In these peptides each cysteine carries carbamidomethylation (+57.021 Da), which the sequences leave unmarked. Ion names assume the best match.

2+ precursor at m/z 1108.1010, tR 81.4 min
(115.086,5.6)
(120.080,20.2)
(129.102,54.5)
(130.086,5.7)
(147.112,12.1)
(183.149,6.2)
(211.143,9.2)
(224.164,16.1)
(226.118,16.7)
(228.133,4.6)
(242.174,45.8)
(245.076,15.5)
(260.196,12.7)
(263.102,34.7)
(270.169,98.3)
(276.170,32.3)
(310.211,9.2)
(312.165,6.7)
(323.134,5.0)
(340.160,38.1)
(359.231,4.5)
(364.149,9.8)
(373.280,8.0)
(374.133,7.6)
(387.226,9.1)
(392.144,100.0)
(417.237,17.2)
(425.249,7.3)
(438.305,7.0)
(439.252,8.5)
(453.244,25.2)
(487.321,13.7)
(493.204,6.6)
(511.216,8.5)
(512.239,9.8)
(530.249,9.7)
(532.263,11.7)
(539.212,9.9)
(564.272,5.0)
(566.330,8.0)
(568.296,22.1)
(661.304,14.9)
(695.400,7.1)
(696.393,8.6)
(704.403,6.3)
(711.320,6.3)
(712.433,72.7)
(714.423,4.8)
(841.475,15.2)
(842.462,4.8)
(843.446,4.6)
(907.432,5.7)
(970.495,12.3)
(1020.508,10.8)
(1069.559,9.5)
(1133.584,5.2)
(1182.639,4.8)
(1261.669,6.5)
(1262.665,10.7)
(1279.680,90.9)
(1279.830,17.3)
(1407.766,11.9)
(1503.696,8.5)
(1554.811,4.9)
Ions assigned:
147.11 y(1)
260.20 y(2)
373.28 y(3)
487.32 y(4)
712.43 y(6)
841.48 y(7)
842.46 y(14)(2+)
129.10 y(1)-H2O
130.09 y(1)-NH3
695.40 y(6)-NH3
120.08 imm(F)
Best candidate: K(ac)VFDEFKPLVEEPQNLIK (leaning, 70%) or (ac)-KVFDEFKPLVEEPQNLIK (doubtful, 20%)
From protein: Albumin (ALB, P02768); Taxon: Homo sapiens; Precursor neutral mass: 2214.187 Da

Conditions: Taxonomy: Homo sapiens. Sample details: clinical group: histologically normal; time: adult; material: ovary; extract: basic reversed-phase peptide fractionation; method: basic reversed-phase fractionation, LTQ Orbitrap Elite; fraction: 20. The spectra were recorded with HCD fragmentation.